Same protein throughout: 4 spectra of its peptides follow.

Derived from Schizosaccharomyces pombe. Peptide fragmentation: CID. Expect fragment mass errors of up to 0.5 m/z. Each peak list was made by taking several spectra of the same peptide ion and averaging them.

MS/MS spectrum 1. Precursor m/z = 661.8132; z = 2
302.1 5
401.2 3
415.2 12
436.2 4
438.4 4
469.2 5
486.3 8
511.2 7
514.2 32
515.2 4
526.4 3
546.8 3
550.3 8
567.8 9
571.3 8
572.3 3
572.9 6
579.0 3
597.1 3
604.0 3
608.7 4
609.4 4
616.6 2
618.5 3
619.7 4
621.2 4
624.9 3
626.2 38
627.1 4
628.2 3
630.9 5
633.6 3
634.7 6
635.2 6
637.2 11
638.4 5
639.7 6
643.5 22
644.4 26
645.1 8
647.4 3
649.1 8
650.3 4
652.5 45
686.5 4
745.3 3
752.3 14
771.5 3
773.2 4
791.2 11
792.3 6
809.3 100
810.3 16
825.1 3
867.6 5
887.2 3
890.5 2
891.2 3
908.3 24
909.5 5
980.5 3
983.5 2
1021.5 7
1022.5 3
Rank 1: GMILVGDSNNM(ox)R
Est. probability: 0.99
Peaks accounted for: 302.1 = b3, 415.2 = b4, 436.2 = y3, 486.3 = a5, 514.2 = b5, 515.2 = b5 13C, 550.3 = y4, 567.8 = y10 2+, 571.3 = b6, 572.3 = b6 13C, 637.2 = y5, 652.5 = prec-H2O 2+, 752.3 = y6, 791.2 = y7-H2O, 809.3 = y7, 810.3 = y7 13C, 908.3 = y8, 983.5 = b10-H2O, 1021.5 = y9, 1022.5 = y9 13C

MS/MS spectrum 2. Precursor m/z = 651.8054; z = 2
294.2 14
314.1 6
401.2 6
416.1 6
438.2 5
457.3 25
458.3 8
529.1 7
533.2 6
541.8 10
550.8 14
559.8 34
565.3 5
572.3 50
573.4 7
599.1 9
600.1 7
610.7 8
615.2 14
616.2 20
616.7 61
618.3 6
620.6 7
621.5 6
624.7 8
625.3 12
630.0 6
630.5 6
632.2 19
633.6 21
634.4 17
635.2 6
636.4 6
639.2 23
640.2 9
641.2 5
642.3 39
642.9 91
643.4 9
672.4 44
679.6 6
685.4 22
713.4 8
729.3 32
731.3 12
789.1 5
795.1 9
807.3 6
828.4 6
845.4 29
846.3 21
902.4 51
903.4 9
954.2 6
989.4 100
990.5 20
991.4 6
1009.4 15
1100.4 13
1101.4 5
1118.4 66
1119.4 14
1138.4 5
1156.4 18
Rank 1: ALESGC(cam)IDYFK
Est. probability: 0.99
Peaks accounted for: 294.2 = y2, 314.1 = b3, 401.2 = b4, 457.3 = y3, 559.8 = y9 2+, 572.3 = y4, 573.4 = y4 13C, 616.7 = y10 2+, 618.3 = b6, 642.9 = prec-H2O 2+, 685.4 = y5, 713.4 = b7-H2O, 731.3 = b7, 845.4 = y6, 902.4 = y7, 903.4 = y7 13C, 989.4 = y8, 990.5 = y8 13C, 1009.4 = b9, 1100.4 = y9-H2O, 1118.4 = y9, 1119.4 = y9 13C, 1138.4 = b10-H2O, 1156.4 = b10

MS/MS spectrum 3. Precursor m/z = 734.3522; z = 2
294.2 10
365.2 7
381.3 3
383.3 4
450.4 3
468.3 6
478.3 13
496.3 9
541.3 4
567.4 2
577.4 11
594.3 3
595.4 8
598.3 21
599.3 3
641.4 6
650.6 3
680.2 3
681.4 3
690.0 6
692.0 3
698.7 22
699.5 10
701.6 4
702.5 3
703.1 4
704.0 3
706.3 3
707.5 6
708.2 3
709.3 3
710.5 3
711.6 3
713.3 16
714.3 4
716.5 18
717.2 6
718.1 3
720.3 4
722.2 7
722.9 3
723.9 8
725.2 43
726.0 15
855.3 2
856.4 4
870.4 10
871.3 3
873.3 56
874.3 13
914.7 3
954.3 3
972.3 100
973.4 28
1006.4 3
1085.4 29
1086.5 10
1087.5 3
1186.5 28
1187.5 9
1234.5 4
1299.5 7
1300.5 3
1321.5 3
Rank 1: APLTIVC(cam)DGC(cam)FSK
Est. probability: 0.99
Peaks accounted for: 365.2 = b4-H2O, 381.3 = y3, 383.3 = b4, 468.3 = a5, 478.3 = b5-H2O, 496.3 = b5, 541.3 = y4, 567.4 = a6, 577.4 = b6-H2O, 595.4 = b6, 598.3 = y5, 599.3 = y5 13C, 698.7 = y12 2+, 713.3 = y6, 714.3 = y6 13C, 725.2 = prec-H2O 2+, 855.3 = y7-H2O, 870.4 = b8, 871.3 = b8 13C, 873.3 = y7, 874.3 = y7 13C, 954.3 = y8-H2O, 972.3 = y8, 973.4 = y8 13C, 1085.4 = y9, 1086.5 = y9 13C, 1087.5 = b10, 1186.5 = y10, 1187.5 = y10 13C, 1234.5 = b11, 1299.5 = y11, 1300.5 = y11 13C, 1321.5 = b12

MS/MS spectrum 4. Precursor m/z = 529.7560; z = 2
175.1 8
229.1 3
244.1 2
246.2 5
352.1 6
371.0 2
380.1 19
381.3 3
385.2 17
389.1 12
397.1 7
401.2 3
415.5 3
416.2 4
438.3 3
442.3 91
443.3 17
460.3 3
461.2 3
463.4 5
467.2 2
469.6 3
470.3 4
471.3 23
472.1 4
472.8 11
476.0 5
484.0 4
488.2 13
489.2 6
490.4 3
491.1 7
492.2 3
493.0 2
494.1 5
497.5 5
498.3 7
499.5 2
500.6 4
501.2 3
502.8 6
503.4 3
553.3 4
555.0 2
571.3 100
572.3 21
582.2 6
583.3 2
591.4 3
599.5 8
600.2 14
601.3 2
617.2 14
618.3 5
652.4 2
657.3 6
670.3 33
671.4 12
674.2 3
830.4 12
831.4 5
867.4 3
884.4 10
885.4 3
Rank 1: GGNC(cam)VEGPIR
Est. probability: 0.99
Peaks accounted for: 175.1 = y1, 229.1 = b3, 371.0 = b4-H2O, 385.2 = y3, 389.1 = b4, 442.3 = y4, 443.3 = y4 13C, 472.8 = y8 2+, 488.2 = b5, 553.3 = y5-H2O, 571.3 = y5, 572.3 = y5 13C, 600.2 = b6-NH3, 601.3 = b6-NH3 13C, 617.2 = b6, 618.3 = b6 13C, 652.4 = y6-H2O, 657.3 = b7-NH3, 670.3 = y6, 671.4 = y6 13C, 674.2 = b7, 830.4 = y7, 831.4 = y7 13C, 867.4 = b9-NH3, 884.4 = b9, 885.4 = b9 13C

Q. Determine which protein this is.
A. Squalene epoxidase erg1 (erg1, Q9C1W3).

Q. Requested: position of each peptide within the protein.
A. APLTIVCDGCFSK (160-172), GMILVGDSNNMR (287-298), ALESGCIDYFK (372-382), GGNCVEGPIR (384-393).

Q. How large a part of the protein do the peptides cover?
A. Coverage 10% (46/457 residues).